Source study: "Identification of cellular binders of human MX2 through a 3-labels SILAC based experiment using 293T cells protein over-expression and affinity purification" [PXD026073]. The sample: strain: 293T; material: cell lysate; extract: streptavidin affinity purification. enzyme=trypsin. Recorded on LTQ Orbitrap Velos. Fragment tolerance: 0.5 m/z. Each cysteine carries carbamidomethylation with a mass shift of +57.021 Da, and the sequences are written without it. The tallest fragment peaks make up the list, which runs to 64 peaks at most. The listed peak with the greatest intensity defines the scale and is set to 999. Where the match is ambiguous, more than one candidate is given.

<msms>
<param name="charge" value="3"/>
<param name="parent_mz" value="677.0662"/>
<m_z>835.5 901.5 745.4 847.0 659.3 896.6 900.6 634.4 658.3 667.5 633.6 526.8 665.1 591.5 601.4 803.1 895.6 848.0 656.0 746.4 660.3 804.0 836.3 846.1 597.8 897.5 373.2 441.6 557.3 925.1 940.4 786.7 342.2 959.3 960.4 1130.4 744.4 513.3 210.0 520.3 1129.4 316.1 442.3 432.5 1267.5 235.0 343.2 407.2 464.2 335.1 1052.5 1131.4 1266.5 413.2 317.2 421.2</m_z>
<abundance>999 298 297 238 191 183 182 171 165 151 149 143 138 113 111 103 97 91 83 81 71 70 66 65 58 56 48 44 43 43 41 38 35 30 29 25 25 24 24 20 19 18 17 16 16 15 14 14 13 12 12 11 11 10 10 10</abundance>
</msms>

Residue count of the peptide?
A total of 17 residues.

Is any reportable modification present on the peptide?
Yes. The peptide carries the following: a SILAC label on K3 and a heavy SILAC label on R17.

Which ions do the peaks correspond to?
745.4 y(6) | 373.2 y(6)²⁺ | 526.8 y(9)²⁺ +GLH | 591.5 y(10)²⁺ +E | 656.0 y(11)²⁺ +E | 835.5 y(14)²⁺ +PYV | 901.5 y(15)²⁺ +K[+4.0251] | 601.4 y(15)³⁺ | 925.1 b(16)²⁺ | 210.0 b(2)-H2O | 342.2 b(3)-H2O | 803.1 b(14)-H2O²⁺ | 746.4 y(6)+i

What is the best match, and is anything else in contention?
QVK[+4.0251]PYVEEGLHPQIIIR[+6.0201]
Conf.: 0.99
Could also be: none in contention

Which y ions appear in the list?
y6, y9, y10, y11, y14 and y15.